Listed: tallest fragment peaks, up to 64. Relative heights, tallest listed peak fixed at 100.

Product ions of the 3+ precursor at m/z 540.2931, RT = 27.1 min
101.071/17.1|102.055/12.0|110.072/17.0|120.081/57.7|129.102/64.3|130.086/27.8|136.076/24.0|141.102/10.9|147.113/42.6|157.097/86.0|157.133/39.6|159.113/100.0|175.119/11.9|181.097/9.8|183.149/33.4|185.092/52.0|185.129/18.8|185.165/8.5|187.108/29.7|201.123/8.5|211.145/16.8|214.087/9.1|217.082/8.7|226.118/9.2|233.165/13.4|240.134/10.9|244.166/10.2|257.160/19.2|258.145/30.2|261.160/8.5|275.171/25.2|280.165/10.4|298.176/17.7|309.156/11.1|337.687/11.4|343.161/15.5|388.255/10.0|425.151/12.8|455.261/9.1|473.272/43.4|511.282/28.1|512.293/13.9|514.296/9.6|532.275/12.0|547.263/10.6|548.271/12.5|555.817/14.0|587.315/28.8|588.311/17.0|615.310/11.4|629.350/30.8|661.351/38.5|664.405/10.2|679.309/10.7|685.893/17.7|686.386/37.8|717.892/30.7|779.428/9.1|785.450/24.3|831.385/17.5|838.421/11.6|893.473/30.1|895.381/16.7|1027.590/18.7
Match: SPLFM[+15.9949]GK[+57.0215]VVNPTQK - 75%
Neutral mass: 1617.857 Da
Interpreted peaks:
ion	m/z
y1	147.113
y2	275.171
y4	473.272
y5	587.315
y6	686.386
y7	785.450
y9	1027.590
y9^2	514.296
y11^2	661.351
y12^2	717.892
y13^3	511.282
b2	185.092
b3	298.176
y1-18	129.102
y1-17	130.086
y2-18	257.160
y2-17	258.145
y4-18	455.261
y11-64^2	629.350
y12-64^2	685.893
b3-18	280.165
a2	157.097
internal PL-28	183.149
internal PL	211.145
internal LF-28	233.165
internal LF	261.160
imm. Q	101.071
imm. F	120.081

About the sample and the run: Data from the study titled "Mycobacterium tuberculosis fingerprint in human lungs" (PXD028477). The study's record names Homo sapiens and Mycobacterium tuberculosis H37Rv. Enzyme used for proteolysis: trypsin. Which instrument? Q Exactive HF-X.